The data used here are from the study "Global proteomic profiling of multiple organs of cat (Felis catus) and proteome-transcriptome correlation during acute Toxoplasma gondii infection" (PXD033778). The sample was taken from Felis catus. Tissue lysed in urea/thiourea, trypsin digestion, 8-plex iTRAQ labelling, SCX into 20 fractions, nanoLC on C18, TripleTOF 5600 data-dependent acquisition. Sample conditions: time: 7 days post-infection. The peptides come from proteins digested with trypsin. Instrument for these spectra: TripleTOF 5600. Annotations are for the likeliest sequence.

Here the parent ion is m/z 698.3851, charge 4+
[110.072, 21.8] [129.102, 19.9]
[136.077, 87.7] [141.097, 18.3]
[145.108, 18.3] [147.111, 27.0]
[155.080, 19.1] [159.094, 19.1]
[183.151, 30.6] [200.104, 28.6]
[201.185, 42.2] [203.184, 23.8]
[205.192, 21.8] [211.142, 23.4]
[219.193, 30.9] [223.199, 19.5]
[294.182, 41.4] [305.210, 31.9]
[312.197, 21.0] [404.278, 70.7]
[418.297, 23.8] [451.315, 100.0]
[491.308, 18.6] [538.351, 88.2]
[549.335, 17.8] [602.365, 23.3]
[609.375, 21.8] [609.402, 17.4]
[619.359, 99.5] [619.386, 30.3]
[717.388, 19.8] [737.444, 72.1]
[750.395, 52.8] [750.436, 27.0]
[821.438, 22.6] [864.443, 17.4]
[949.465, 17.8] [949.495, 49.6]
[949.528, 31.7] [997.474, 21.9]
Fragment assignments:
y1 +K[+304.2054]: 451.315
y2 +S: 538.351
y3 +A: 609.375
y5 +GA: 737.444
b1 +[+304.2054]-V: 404.278
b2 +S: 491.308
b3 +Q: 619.359
b4 +M: 750.395
b5 +A: 821.438
b6 +Q: 949.495
Imm-Y: 136.077
cleaved tag: 305.210
Candidates:
  [+304.2054]-VSQMAQYFEPLTLAAVGAASK[+304.2054] (90%)
Modified residues: an iTRAQ 8-plex tag on the N-terminus and an iTRAQ 8-plex tag on K21; Elemental formula: C112[13C]14H204N30[15N]2O36S; Monoisotopic mass: 2789.5247 Da; Mass error: -4.8 ppm; Organism: Felis catus; Measured neutral mass: 2789.511 Da